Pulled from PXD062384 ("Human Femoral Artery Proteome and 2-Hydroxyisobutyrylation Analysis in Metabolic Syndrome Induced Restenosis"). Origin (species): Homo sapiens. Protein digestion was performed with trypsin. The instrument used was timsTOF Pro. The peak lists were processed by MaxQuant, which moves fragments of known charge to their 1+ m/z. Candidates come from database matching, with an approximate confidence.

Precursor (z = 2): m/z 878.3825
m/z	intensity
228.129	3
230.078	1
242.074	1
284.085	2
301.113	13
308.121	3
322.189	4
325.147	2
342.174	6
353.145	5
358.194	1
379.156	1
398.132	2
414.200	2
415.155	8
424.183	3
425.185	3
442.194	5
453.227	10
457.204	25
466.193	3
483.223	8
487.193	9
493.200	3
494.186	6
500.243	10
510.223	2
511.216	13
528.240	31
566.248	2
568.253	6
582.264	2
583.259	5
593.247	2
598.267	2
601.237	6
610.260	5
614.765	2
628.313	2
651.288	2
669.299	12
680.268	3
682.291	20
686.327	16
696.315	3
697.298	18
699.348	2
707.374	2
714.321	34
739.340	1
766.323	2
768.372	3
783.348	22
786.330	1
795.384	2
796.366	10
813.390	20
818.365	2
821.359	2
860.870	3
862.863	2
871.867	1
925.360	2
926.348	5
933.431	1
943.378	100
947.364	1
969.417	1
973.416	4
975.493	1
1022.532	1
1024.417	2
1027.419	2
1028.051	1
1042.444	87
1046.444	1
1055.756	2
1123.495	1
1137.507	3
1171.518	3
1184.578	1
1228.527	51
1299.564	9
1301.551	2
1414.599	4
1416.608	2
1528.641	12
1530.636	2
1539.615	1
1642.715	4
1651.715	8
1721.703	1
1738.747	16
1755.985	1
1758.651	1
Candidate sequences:
  NINDAWVC(cam)TNDMFR - near certain, 99%
Mods: carbamidomethylation on C8 | Molecular formula: C74H110N22O24S2 | Calculated monoisotopic mass: 1754.7505 Da | Mass error: -0.0 ppm | Matched intensity: 76% | Bond coverage: 12 of 13 | Observed mass: 1754.750 Da
Annotated peaks: 230.078 (internal ND), 301.113 (internal NDA), 322.189 (y2), 325.147 (b3-NH3), 342.174 (b3), 414.200 (internal INDA), 453.227 (y3), 457.204 (b4), 487.193 (internal NDAW), 500.243 (a5), 510.223 (b5-H2O), 511.216 (b5-NH3), 528.240 (b5), 568.253 (y4), 614.765 (y9++), 682.291 (y5), 686.327 (a6), 696.315 (b6-H2O), 697.298 (b6-NH3), 714.321 (b6), 766.323 (y6-NH3), 783.348 (y6), 795.384 (b7-H2O), 796.366 (b7-NH3), 813.390 (b7), 821.359 (y13++), 925.360 (y7-H2O), 926.348 (y7-NH3), 943.378 (y7), 973.416 (b8), 1024.417 (y8-H2O), 1042.444 (y8), 1228.527 (y9), 1299.564 (y10), 1414.599 (y11), 1528.641 (y12)